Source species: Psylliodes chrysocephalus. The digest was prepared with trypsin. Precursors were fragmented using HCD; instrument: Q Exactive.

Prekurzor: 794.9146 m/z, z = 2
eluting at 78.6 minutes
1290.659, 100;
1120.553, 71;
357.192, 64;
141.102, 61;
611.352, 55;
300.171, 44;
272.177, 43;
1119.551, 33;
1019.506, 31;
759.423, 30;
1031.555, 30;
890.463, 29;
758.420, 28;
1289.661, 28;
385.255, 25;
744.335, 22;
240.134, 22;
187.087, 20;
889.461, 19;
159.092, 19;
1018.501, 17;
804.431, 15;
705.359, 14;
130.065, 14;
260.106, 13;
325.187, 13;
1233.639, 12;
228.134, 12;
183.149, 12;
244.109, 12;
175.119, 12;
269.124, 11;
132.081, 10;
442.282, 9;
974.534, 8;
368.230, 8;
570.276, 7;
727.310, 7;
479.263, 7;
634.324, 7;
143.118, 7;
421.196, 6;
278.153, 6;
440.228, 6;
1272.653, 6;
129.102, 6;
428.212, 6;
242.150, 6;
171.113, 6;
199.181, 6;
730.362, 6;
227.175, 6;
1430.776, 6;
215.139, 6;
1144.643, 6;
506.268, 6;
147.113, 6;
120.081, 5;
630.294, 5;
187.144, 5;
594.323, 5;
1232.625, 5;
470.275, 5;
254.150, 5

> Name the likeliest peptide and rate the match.
LWGLTEMFPEPIR
How sure: 99%
Close rivals: n/a

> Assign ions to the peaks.
175.12,y1
385.26,y3
611.35,y5
758.42,y6
889.46,y7
1018.50,y8
1119.55,y9
1232.63,y10
1289.66,y11
300.17,b2
357.19,b3
470.28,b4
368.23,y3-NH3
594.32,y5-NH3
272.18,a2
442.28,a4
120.08,Imm-F
159.09,Imm-W

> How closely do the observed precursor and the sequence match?
Theoretical m/z = 794.9132, thus error = +1.7 ppm.

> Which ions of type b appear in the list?
b2, b3 and b4.